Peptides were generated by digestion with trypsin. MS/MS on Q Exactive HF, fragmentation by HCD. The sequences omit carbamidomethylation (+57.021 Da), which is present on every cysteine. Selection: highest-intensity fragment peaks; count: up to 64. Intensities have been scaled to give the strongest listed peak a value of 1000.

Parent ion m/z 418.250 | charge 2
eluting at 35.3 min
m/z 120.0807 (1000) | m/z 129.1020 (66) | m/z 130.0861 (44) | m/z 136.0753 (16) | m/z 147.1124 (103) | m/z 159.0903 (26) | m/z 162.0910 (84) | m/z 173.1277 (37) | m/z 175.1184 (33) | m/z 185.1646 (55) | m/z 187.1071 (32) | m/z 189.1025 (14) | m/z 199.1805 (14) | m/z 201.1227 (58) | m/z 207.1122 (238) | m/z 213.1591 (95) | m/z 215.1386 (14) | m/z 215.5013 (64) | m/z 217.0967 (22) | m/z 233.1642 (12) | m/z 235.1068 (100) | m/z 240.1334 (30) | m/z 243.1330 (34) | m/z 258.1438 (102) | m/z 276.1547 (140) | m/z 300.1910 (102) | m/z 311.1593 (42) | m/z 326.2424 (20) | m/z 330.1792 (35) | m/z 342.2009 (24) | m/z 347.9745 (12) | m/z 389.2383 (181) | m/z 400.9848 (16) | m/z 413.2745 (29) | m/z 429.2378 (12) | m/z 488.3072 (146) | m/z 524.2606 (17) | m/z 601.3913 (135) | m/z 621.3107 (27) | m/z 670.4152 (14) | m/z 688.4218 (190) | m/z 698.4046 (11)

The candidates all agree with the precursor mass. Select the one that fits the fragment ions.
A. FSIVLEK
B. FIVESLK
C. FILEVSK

FSIVLEK, listed as A. b and y ion matches: 7 for A, 2 for B and 2 for C.

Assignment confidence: 99%
Peak identities: y1 147.1124; y2 276.1547; y3 389.2383; y4 488.3072; y5 601.3913; y6 688.4218; b2 235.1068; y1-H2O 129.1020; y1-NH3 130.0861; y2-H2O 258.1438; y6-H2O 670.4152; b2-H2O 217.0967; b3-H2O 330.1792; a2 207.1122; SI-CO internal 173.1277; IV-CO internal 185.1646; SI internal 201.1227; IV internal 213.1591; LE-CO internal 215.1386; LE internal 243.1330; SIV internal 300.1910; IVL internal 326.2424; VLE internal 342.2009; SIVL internal 413.2745; imm F 120.0807